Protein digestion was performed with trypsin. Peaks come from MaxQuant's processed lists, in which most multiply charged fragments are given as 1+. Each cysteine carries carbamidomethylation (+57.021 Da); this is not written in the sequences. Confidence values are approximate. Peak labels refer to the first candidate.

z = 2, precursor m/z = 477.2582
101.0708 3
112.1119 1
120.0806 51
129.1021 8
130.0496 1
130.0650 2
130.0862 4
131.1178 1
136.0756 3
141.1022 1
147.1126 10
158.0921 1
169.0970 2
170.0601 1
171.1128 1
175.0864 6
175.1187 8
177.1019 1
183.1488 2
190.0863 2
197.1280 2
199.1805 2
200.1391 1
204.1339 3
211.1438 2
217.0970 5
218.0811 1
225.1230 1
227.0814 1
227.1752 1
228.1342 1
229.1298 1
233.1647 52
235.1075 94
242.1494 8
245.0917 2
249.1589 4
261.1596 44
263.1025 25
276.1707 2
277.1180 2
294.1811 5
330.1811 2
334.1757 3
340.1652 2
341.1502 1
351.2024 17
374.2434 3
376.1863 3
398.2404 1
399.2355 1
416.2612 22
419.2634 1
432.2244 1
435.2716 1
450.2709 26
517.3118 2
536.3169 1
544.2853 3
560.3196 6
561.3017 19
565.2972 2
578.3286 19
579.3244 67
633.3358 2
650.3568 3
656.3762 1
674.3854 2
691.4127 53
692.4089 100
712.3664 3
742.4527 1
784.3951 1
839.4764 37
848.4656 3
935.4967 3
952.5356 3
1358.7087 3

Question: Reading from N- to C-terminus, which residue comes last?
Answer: K, that is, lysine.

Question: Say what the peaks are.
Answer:
235.1075  a2
691.4127  y6
233.1647  int FL-CO
120.0806  F immonium
261.1596  int FL
450.2709  y4
263.1025  b2
578.3286  y5
561.3017  y5-NH3
351.2024  y3
147.1126  y1
242.1494  int LQ
129.1021  y1-H2O
294.1811  y2
130.0862  y1-NH3
334.1757  y3-NH3
101.0708  Q immonium
376.1863  b3
674.3854  y6-NH3
245.0917  b2-H2O
276.1707  y2-H2O
398.2404  int LQVG
432.2244  int QVGF
200.1391  int QV-CO
228.1342  int QV

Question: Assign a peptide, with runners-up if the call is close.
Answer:
- DFLQVGFK, probability 0.99